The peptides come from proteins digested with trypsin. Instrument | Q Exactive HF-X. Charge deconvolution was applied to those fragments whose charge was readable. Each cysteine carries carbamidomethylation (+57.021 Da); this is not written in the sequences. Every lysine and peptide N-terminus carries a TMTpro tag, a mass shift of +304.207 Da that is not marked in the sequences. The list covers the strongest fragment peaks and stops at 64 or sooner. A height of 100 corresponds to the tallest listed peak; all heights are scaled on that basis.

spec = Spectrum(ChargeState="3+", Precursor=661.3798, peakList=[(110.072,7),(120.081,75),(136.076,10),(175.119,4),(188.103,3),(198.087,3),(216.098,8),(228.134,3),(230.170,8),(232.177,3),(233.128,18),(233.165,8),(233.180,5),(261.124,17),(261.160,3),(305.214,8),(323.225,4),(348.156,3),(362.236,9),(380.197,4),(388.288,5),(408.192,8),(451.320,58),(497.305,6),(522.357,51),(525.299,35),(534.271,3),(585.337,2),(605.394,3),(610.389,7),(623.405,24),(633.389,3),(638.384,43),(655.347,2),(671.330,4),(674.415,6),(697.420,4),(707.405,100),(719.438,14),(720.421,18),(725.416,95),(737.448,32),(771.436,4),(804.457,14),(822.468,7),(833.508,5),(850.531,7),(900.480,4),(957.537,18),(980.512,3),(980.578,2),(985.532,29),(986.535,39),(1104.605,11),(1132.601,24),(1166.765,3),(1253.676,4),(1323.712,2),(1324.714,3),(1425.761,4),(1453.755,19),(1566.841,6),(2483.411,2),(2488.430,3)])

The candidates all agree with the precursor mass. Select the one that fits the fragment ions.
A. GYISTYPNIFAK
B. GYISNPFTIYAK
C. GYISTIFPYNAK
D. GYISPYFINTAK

D, sequence GYISPYFINTAK.

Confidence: 0.99
Matched peaks:
120.08 Imm-F
136.08 Imm-Y
188.10 int(NT-CO)
198.09 int(NT-H2O)
216.10 int(NT)
228.13 int(IN)
233.13 int(PY-CO)
233.17 int(FI-CO)
261.12 int(PY)
261.16 int(FI)
305.21 cleaved tag
348.16 int(SPY)
362.24 b1+
408.19 int(PYF)
451.32 y1+
497.31 a2+
522.36 y2+
525.30 b2+
605.39 y3-H2O+
610.39 a3+
623.41 y3+
638.38 b3+
697.42 a4+
707.41 b4-H2O+
719.44 y4-H2O+
720.42 y4-NH3+
725.42 b4+
737.45 y4+
804.46 b5-H2O+
822.47 b5+
833.51 y5-NH3+
850.53 y5+
957.54 a6+
980.58 y6-NH3+
985.53 b6+
1104.61 a7+
1132.60 b7+